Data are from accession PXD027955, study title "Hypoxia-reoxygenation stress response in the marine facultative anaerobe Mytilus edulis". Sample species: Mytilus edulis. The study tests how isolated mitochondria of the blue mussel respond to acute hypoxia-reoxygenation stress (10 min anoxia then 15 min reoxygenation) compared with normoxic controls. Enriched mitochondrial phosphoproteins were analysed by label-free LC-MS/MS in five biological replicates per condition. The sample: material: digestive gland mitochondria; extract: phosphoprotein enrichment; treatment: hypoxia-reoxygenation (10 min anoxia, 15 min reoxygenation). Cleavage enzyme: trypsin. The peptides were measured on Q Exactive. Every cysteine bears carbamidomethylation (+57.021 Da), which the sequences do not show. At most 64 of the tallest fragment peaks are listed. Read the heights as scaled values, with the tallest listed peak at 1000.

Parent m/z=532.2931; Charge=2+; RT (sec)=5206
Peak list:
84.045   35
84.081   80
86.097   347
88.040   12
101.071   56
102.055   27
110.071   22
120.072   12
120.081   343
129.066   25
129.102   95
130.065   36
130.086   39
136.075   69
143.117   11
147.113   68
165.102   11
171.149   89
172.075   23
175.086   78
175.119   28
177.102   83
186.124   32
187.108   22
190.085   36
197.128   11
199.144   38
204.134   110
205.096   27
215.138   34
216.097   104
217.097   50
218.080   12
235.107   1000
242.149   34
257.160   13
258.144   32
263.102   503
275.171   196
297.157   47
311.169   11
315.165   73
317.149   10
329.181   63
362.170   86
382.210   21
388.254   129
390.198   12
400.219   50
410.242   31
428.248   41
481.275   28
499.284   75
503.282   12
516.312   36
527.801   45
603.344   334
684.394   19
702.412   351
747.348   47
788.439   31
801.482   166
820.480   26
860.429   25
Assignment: DFVVSQLAGK
Confidence: very strong, 99%
Molecular formula: C48H78N12O15
Explained intensity: 84%
Bond coverage: 8 of 9
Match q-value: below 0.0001
Measured neutral mass: 1062.572 Da
Peaks accounted for: 147.11 = y1, 204.13 = y2, 275.17 = y3, 388.25 = y4, 516.31 = y5, 603.34 = y6, 702.41 = y7, 801.48 = y8, 263.10 = b2, 362.17 = b3, 129.10 = y1-H2O, 130.09 = y1-NH3, 186.12 = y2-H2O, 187.11 = y2-NH3, 257.16 = y3-H2O, 258.14 = y3-NH3, 499.28 = y5-NH3, 88.04 = a1, 235.11 = a2, 129.07 = AG internal, 171.15 = VV-CO internal, 199.14 = VV internal, 216.10 = SQ internal, 242.15 = QL internal, 297.16 = VSQ-H2O internal, 311.17 = SQL-H2O internal, 315.17 = VSQ internal, 329.18 = SQL internal, 400.22 = SQLA internal, 428.25 = VSQL internal, 84.05 = imm Q-NH3, 84.08 = imm K-NH3, 86.10 = imm L/I, 101.07 = imm Q, 120.08 = imm F